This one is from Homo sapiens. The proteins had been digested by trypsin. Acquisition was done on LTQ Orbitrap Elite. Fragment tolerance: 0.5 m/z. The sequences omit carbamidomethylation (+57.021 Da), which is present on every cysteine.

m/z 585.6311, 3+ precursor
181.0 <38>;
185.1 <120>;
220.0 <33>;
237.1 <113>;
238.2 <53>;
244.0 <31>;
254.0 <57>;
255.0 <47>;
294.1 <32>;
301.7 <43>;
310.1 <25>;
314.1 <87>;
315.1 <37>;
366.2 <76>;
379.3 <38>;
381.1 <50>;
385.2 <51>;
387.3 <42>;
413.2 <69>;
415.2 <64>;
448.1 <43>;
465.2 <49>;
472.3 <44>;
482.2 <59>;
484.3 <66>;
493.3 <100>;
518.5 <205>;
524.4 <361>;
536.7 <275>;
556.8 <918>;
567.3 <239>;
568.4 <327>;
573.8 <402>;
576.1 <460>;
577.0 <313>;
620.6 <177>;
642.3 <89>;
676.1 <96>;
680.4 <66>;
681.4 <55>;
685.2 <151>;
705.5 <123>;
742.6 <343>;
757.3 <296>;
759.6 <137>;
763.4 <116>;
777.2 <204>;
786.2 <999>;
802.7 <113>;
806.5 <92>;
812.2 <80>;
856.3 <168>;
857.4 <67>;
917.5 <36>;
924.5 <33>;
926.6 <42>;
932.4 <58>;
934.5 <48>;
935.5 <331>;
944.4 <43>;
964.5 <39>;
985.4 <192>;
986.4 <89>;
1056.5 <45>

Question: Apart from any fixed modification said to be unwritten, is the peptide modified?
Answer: Yes, the peptide is modified: a SILAC label on K7 and a SILAC label on K15.

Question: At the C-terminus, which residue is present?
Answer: Lysine, K.

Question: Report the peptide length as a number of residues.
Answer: The peptide is 15 residues long.

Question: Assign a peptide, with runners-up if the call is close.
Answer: SPSDEYK(+4.03)DNLHQVSK(+4.03)
Reliability: 0.99

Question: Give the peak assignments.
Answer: 185.1 [b2]; 301.7 [y5^2+]; 387.3 [b4]; 415.2 [y7^2+]; 465.2 [y4]; 524.4 [y13^3+]; 556.8 [y14^3+]; 568.4 [b10-H2O^2+]; 620.6 [y10^2+]; 676.1 [y11-H2O^2+]; 685.2 [y11^2+]; 742.6 [y12^2+]; 759.6 [b13^2+]; 777.2 [y13-H2O^2+]; 786.2 [y13^2+]; 802.7 [b14^2+]; 944.4 [y8]